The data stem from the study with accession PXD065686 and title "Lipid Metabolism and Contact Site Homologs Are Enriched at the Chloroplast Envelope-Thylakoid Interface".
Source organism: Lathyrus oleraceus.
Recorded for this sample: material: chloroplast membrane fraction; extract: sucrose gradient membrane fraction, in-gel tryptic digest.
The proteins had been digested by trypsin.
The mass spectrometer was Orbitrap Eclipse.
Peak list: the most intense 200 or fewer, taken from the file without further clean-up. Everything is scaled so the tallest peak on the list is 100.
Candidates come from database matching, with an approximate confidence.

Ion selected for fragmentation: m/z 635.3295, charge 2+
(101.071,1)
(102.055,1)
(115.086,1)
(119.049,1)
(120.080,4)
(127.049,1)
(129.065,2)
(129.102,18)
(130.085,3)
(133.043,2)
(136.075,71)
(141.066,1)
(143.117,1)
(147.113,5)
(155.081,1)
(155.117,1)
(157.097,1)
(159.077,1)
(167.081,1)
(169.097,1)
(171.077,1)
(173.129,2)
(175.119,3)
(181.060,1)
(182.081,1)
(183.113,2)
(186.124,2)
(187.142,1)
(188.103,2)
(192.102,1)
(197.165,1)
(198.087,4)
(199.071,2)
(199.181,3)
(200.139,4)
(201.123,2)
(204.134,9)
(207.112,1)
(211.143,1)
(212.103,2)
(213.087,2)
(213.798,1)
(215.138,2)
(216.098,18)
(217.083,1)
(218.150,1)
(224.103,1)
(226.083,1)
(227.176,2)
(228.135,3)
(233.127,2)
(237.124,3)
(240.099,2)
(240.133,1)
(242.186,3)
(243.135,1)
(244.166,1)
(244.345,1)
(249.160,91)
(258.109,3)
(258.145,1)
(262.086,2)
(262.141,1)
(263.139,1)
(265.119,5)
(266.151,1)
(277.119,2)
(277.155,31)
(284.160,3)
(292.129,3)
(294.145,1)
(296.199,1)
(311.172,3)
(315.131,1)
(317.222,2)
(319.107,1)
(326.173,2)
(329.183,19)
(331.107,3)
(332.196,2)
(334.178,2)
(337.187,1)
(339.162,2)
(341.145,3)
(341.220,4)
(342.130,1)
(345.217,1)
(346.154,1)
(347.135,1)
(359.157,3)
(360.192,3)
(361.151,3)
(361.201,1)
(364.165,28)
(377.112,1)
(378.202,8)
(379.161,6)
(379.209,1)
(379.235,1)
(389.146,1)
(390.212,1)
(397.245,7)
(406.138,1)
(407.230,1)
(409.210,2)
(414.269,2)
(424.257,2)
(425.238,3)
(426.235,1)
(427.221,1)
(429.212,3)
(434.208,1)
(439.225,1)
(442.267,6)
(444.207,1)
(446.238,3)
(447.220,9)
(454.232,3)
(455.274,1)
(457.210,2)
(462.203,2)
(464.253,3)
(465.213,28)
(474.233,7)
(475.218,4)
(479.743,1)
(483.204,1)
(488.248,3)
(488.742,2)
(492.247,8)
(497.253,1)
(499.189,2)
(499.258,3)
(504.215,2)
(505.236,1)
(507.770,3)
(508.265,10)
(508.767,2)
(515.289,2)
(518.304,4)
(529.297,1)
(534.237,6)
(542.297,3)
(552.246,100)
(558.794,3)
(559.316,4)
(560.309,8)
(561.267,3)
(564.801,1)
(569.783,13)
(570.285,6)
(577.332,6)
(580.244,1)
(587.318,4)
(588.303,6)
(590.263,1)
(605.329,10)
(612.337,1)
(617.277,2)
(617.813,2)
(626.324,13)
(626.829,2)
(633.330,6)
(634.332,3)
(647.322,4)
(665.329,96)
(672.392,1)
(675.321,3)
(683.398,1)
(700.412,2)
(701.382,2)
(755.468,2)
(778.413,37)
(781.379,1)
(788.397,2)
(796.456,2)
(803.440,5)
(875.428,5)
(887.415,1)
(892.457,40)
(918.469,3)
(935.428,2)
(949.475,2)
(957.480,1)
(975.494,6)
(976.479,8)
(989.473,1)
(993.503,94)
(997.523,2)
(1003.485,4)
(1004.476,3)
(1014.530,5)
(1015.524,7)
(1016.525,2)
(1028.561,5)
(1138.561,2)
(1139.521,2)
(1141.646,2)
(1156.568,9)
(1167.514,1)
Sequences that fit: {"LYTNLISTC[+57.0215]GK": "99%"}
Modifications: carbamidomethylation on C9
Chemical formula: C55H92N14O18S
Calculated mass: 1268.6435 Da
Explained intensity: 76%
Cleavages seen: 10 of 10
Source protein: PROP1-like PPR domain-containing protein (KIW84_074136, A0A9D4ZY80)
Species: Pisum sativum
Measured neutral mass: 1268.644 Da
Stretches of unproven order: none
Peak labels: 552.246 = y5, 665.329 = y6, 993.503 = y9, 249.160 = a2, 136.075 = immonium Y, 892.457 = y8, 778.413 = y7, 277.155 = b2, 465.213 = y4, 364.165 = y3, 329.183 = int TNL, 216.098 = int TN, 129.102 = y1-H2O, 626.324 = precursor-H2O 2+, 569.783 = y10-H2O 2+, 605.329 = b5, 1156.568 = y10, 204.134 = y2, 492.247 = b4, 976.479 = y9-NH3, 378.202 = b3, 474.233 = b4-H2O, 577.332 = a5, 570.285 = y10-H2O 2+ isotope, 379.161 = int YTN, 534.237 = y5-H2O, 975.494 = y9-H2O, 442.267 = int TNLI, 588.303 = b5-NH3, 147.113 = y1, 875.428 = y8-NH3, 265.119 = int YT, 475.218 = b4-NH3, 341.220 = int NLI, 198.087 = int TN-H2O, 647.322 = y6-H2O, 200.139 = int NL-CO, 587.318 = b5-H2O, 237.124 = int YT-CO, 361.151 = int YTN-H2O, 464.253 = a4, 311.172 = int TNL-H2O, 360.192 = b3-H2O, 488.248 = y9-H2O 2+, 228.135 = int NL, 130.085 = y1-NH3, 199.181 = int LI-CO, 186.124 = y2-H2O, 1138.561 = y10-H2O, 173.129 = int IS-CO, 201.123 = int IS, 188.103 = int TN-CO, 626.829 = precursor-H2O 2+ isotope, 133.043 = immonium C(cam), 183.113 = int IS-H2O, 462.203 = int ISTC[+57.0215], 701.382 = b6-NH3, 488.742 = y9-NH3 2+, 262.086 = int TC[+57.0215], 227.176 = int LI, 406.138 = int STC[+57.0215]G, 346.154 = y3-H2O, 319.107 = int TC[+57.0215]G, 497.253 = y9 2+, 347.135 = y3-NH3, 379.209 = b3 isotope